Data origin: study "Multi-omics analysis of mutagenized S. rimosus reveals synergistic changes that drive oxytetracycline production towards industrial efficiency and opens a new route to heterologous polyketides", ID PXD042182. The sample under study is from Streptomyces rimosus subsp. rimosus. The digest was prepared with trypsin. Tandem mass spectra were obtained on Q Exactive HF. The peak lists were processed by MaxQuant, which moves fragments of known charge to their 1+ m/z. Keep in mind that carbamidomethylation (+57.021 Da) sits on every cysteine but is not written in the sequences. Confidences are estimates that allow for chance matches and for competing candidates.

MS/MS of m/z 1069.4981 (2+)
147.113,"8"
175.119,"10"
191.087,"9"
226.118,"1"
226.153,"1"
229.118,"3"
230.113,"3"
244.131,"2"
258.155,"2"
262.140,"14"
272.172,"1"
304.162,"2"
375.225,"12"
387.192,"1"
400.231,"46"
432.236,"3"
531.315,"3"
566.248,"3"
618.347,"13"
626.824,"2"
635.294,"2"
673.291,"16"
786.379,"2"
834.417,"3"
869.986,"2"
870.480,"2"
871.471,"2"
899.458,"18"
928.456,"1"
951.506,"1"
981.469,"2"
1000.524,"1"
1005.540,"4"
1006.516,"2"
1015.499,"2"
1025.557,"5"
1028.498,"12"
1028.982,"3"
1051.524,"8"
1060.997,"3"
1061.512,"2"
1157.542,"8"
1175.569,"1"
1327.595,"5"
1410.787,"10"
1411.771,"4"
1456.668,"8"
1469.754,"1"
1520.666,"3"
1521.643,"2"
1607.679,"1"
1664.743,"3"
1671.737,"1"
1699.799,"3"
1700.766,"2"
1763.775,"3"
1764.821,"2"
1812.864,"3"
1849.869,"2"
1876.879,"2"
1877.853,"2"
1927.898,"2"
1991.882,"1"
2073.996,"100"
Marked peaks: y1 (147.113); y2 (262.140); y3 (375.225); y5 (531.315); y6 (618.347); y8 (834.417); y9 (981.469); b2 (258.155); b3 (387.192); b6 (673.291); b7 (786.379); b8 (899.458); b9 (1028.498); b10 (1157.542); b13 (1520.666); b14 (1607.679); b16 (1763.775); b17 (1876.879); b18 (1991.882); y2-H2O (244.131); b17-CH4SO (1812.864); b18-CH4SO (1927.898); p-NH3 2+ (1060.997)
Ranking:
- TREGNDLIEEM(ox)TDSGVIDK, almost certain, 99%
Modified residues: oxidation on M11; Calculated monoisotopic mass: 2136.9845 Da; Precursor mass error: -1.3 ppm; Matched intensity: 33%; Cleavages seen: 13 of 18; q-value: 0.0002; Protein: ATP synthase subunit beta (atpD, A0ABY3YZ45); Position in protein: 200-218; Species: Streptomyces rimosus; Observed mass: 2136.982 Da; Order not fixed by the main ion series: T1-R2, G4-D6, T12-D13, G15-V16